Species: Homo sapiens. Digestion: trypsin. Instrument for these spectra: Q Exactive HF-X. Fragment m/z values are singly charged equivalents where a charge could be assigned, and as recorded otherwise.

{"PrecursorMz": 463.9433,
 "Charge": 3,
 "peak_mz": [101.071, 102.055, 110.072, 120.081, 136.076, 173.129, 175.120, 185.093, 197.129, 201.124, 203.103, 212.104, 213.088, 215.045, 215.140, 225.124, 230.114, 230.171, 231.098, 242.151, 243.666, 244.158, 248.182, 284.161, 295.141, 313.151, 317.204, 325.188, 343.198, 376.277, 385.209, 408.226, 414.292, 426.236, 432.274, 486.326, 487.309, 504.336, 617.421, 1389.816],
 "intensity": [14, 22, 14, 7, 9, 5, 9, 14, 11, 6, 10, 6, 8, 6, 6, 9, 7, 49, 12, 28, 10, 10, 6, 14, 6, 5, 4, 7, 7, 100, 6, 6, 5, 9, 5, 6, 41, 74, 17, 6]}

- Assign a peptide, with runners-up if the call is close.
  IQTTVTELQK[TMT6plex]
Match confidence: 99%

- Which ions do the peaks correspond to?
  101.07 Q immonium, 102.06 E immonium, 173.13 int. TV-CO, 185.09 int. TT-H2O, 201.12 int. TV, 203.10 int. TT, 212.10 int. QT-H2O, 213.09 int. TE-H2O, 225.12 b2-NH3, 230.11 int. QT, 230.17 intact tag, 231.10 int. TE, 242.15 b2, 244.16 y2-NH3++, 325.19 b3-H2O, 343.20 b3, 376.28 y1, 426.24 b4-H2O, 486.33 y2-H2O, 487.31 y2-NH3, 504.34 y2, 617.42 y3, 1389.82 parent

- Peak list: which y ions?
  y1, y2 and y3.

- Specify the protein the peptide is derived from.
  Early endosome antigen 1 (EEA1, Q15075), residues 834 to 843.

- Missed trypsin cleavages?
  The peptide contains none.